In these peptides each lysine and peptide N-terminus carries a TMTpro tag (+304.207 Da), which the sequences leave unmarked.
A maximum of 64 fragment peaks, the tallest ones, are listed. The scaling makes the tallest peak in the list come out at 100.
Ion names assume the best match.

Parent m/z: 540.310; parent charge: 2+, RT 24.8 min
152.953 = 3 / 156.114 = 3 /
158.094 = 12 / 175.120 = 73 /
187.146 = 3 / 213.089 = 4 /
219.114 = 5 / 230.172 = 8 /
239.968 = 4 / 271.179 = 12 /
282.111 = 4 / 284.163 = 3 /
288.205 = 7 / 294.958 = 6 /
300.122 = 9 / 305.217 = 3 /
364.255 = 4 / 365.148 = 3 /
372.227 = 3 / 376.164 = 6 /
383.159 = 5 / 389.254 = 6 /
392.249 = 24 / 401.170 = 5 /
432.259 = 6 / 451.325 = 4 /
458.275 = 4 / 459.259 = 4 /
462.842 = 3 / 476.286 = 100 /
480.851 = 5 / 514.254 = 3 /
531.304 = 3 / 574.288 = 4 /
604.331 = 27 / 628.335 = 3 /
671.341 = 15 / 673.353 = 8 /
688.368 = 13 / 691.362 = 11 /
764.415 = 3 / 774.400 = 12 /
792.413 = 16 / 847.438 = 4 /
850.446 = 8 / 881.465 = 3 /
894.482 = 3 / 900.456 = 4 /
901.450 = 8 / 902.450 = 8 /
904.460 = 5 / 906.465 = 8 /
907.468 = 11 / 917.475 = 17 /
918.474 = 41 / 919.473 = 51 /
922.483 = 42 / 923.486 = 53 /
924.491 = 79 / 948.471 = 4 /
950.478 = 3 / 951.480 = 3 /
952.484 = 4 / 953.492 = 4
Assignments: y1 (175.120), y2 (288.205), y3 (389.254), y4 (476.286), y6 (688.368), b1 (392.249), b3 (604.331), b4 (691.362), b5 (792.413), y1-NH3 (158.094), y2-NH3 (271.179), y3-NH3 (372.227), y4-H2O (458.275), y4-NH3 (459.259), y5-NH3 (574.288), y6-NH3 (671.341), b4-H2O (673.353), b5-H2O (774.400), a1 (364.255), a5 (764.415), precursor-H2O^2 (531.304), internal-PD (213.089), internal-PDS-H2O (282.111), internal-PDS (300.122), internal-PDST (401.170), internal-PDSTL (514.254), cleaved tag (305.217)
Sequences that fit:
* SPDSTLR (confidence 0.99)
Mods: only the fixed ones
Chemical formula: C39[13C]7H79N11[15N]2O16
Matched intensity: 47%
Bond coverage: 5 of 6
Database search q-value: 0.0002
From protein: E3 ubiquitin-protein ligase MGRN1 (Mgrn1, Q9D074)
Precursor neutral mass: 1078.605 Da

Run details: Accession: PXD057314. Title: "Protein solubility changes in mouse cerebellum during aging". Species sampled: Mus musculus. Digestion: trypsin. Instrument: Orbitrap Exploris 480; fragmentation: HCD.